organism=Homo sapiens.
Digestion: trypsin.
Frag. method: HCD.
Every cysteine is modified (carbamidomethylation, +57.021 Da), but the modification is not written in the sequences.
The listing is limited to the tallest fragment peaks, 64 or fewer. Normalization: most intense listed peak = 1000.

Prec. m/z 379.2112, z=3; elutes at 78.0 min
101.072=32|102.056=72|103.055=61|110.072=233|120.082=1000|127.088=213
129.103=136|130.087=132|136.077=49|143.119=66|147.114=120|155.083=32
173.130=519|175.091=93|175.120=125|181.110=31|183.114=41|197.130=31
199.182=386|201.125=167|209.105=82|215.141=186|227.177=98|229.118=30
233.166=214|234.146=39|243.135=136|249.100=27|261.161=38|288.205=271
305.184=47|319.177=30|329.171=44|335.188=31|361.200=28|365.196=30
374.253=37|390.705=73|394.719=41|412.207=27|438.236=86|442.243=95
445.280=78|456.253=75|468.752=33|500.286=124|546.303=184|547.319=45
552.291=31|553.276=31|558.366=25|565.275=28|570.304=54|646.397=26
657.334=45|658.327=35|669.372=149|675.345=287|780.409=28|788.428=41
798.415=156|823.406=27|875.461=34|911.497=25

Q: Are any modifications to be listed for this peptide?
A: No, nothing to report.

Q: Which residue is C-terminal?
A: K, lysine.

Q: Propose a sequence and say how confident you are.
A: FLSLEGDRAK (0.99)

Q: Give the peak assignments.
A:
  102.056 imm(E)
  120.082 imm(F)
  129.103 y1-H2O
  130.087 y1-NH3
  147.114 y1
  201.125 y2-NH3
  233.166 a2
  261.161 b2
  329.171 y6-H2O(2+)
  374.253 y3
  394.719 y7(2+)
  438.236 y8(2+)
  546.303 y5
  657.334 y6-H2O
  675.345 y6
  788.428 y7
  875.461 y8

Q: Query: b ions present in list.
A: b2.